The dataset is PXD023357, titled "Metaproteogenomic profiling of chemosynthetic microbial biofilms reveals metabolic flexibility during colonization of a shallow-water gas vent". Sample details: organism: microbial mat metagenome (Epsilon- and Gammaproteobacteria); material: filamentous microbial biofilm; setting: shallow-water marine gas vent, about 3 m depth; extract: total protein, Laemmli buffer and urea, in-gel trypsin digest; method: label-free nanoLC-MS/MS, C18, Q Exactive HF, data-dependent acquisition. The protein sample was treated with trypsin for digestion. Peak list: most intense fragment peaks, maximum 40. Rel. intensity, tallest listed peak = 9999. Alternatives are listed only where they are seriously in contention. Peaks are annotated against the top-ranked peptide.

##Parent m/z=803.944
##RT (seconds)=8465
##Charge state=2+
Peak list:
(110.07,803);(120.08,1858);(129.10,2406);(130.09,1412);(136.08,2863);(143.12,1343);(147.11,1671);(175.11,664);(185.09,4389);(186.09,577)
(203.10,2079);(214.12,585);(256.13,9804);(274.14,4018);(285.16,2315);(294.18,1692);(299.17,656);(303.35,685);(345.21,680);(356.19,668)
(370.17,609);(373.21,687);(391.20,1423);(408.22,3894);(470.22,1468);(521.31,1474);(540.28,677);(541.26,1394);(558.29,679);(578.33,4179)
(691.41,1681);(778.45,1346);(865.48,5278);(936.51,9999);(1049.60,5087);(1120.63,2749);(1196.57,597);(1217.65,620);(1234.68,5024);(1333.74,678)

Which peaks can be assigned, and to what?
120.08 immonium F | 129.10 y1-H2O+ | 130.09 y1-NH3+ | 147.11 y1+ | 175.11 a2+ | 185.09 b2-H2O+ | 186.09 NA internal | 203.10 b2+ | 214.12 VN internal | 256.13 b3-H2O+ | 274.14 b3+ | 285.16 AVN internal | 294.18 y2+ | 299.17 NAL internal | 345.21 a4+ | 356.19 AVNA internal | 373.21 b4+ | 391.20 y3-NH3+ | 408.22 y3+ | 470.22 b5-NH3+ | 521.31 y4+ | 540.28 b6-H2O+ | 541.26 b6-NH3+ | 558.29 b6+ | 578.33 y5+ | 691.41 y6+ | 778.45 y7+ | 865.48 y8+ | 936.51 y9+ | 1049.60 y10+ | 1120.63 y11+ | 1217.65 y12-NH3+ | 1234.68 y12+ | 1333.74 y13+

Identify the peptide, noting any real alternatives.
TTAVNALASSLGLNFK [secure, 99%]

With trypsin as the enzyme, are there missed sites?
No missed cleavages.